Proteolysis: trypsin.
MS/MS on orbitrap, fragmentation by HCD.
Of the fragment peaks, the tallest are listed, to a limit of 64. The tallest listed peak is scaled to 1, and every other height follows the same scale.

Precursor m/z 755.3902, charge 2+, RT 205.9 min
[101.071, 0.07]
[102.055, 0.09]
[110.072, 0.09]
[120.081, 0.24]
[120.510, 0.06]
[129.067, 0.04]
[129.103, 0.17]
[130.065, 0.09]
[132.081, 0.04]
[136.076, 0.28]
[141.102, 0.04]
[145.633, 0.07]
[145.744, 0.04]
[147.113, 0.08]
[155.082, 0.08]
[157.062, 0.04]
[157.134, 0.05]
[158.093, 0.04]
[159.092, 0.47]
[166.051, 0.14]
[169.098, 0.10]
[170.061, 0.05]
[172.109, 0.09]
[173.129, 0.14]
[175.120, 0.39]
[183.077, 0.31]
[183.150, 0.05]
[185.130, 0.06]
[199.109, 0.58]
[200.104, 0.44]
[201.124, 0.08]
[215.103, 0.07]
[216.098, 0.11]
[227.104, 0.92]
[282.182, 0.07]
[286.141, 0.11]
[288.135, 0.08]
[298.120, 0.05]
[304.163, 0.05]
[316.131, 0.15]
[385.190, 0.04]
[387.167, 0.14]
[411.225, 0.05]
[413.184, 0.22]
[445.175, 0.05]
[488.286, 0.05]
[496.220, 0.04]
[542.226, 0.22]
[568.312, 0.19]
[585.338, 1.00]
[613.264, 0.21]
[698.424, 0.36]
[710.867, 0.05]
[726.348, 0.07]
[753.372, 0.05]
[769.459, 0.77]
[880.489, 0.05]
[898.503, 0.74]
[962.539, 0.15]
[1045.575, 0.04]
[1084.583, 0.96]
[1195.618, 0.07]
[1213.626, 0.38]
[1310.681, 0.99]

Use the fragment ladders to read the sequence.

For the precursor at m/z 755.3902 in charge state 2+, the neutral mass is 1508.766 Da.

Here is the y series, read from the C-terminus and starting from water plus a proton (19.018):
y1 175.120: +156.102 = R
y2 304.163: +129.043 = E
y4 488.286: +184.123 = a gap that may be A + L/I (this step gives no order)
y5 585.338: +97.052 = P
y6 698.424: +113.086 = L/I
y7 769.459: +71.035 = A
y8 898.503: +129.044 = E
y9 1084.583: +186.080 = W
y10 1213.626: +129.043 = E
y11 1310.681: +97.055 = P
End of the y ladder to MH+: 199.09 = a gap that may be A + Q (this step gives no order)

So far the sequence reads <gap 199.09>PEWEALP<gap 184.123>ER, with masses in place of the unread parts. Mass does not tell L from I, so L stands for either.

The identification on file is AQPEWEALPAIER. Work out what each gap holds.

AQ accounts for the 199.09 gap (calc. 199.096).
AI accounts for the 184.123 gap (calc. 184.121).
Peptide mass: 1508.762 Da (calculated).

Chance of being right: 0.99
Marked peaks:
101.071	Imm-Q
102.055	Imm-E
141.102	PA-CO internal
157.134	AL-CO internal
158.093	y(1)-NH3
159.092	Imm-W
169.098	PA internal
172.109	a(2)
175.120	y(1)
183.077	b(2)-NH3
185.130	AL internal
199.109	PE-CO internal
200.104	b(2)
227.104	PE internal
282.182	ALP internal
288.135	EW-CO internal
298.120	EW-H2O internal
304.163	y(2)
316.131	EW internal
387.167	WEA internal
411.225	EALP internal
413.184	PEW internal
445.175	EWE internal
488.286	y(4)
542.226	PEWE internal
568.312	y(5)-NH3
585.338	y(5)
613.264	PEWEA internal
698.424	y(6)
710.867	y(12)-H2O(2+)
726.348	PEWEAL internal
769.459	y(7)
880.489	y(8)-H2O
898.503	y(8)
1084.583	y(9)
1195.618	y(10)-H2O
1213.626	y(10)
1310.681	y(11)